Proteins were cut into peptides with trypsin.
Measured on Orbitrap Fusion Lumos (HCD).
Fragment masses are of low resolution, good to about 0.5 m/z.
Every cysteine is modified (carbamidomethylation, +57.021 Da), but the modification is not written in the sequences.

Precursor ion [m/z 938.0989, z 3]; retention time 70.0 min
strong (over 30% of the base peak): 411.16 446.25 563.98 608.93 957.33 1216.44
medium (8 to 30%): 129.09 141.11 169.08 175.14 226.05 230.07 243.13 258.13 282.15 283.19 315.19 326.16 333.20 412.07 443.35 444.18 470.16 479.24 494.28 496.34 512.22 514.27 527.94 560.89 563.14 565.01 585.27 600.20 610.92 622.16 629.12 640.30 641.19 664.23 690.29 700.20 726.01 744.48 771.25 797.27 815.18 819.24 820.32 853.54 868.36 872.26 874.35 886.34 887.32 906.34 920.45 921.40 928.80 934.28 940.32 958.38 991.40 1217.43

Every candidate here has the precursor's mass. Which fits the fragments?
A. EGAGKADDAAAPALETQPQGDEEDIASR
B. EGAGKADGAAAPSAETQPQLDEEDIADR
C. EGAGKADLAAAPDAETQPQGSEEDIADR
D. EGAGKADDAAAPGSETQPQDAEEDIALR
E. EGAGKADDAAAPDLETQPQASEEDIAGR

It's A: EGAGKADDAAAPALETQPQGDEEDIASR.

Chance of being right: 99%
Fragment matches:
- 169.08: b(2)-H2O
- 175.14: y(1)
- 230.07: a(3)
- 258.13: b(3)
- 333.20: y(3)
- 446.25: y(4)
- 479.24: b(11)++
- 496.34: y(9)++ or b(6)-H2O
- 514.27: b(6)
- 527.94: b(12)++
- 563.14: b(13)++
- 608.93: y(11)++
- 610.92: b(14)-H2O++
- 629.12: b(7)
- 690.29: y(6)
- 797.27: b(9)-H2O
- 815.18: b(9)
- 819.24: y(7)
- 820.32: y(7) 13C
- 868.36: b(10)-H2O
- 886.34: b(10)
- 887.32: b(10) 13C
- 928.80: y(17)++
- 934.28: y(8)
- 940.32: b(11)-NH3 or b(20)++
- 957.33: b(11)
- 958.38: b(11) 13C
- 991.40: y(9)
- 1216.44: y(11)
- 1217.43: y(11) 13C